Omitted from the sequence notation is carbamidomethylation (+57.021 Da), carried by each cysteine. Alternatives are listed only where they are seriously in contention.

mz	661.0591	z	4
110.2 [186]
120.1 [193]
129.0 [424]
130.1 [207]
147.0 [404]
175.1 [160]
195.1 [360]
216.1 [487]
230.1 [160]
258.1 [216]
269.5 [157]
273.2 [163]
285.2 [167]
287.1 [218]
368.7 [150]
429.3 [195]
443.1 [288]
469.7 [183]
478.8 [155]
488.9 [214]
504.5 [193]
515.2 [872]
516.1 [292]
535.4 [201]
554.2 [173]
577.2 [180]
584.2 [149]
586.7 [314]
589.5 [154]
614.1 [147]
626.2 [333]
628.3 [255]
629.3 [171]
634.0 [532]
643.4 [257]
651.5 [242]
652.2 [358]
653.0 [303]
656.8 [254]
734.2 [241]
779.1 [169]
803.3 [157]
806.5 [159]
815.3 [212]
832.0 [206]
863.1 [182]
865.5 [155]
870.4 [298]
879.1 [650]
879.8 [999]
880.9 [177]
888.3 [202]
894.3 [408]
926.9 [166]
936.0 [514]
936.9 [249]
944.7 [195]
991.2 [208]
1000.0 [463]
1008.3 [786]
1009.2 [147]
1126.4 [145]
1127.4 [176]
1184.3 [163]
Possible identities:
1) FHRDEAEAEEREEELQQPAAEK - 0.99
Chemical formula: C110H169N33O43 | Error: +0.8 ppm | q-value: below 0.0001 | Source protein: AT29009p (CG9028, Q32KC5) | Neutral mass: 2640.207 Da | Stretches of unproven order: F1-H2, R3-E7, E10-E13, P18-E21
Assigned peaks:
mz,ion
879.8,b14^2
515.2,y5
879.1,y15^2
936.0,b15^2
1000.0,b16^2
129.0,y1-18
147.0,y1
586.7,b14^3 or y15^3
516.1,y5 13C
443.1,b7^2 or y8^2
643.4,y6
656.8,precursor-18^4
258.1,y2-18 or y5^2
815.3,b13^2
110.2,H immonium
779.1,y13^2
285.2,b2
926.9,b15-18^2
478.8,b8^2

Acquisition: Organisms in this study: Drosophila melanogaster and Homo sapiens. Conditions of this sample: strain: S2. Protease used: trypsin. Data acquired on Orbitrap Fusion. Fragment tolerance: 0.5 m/z.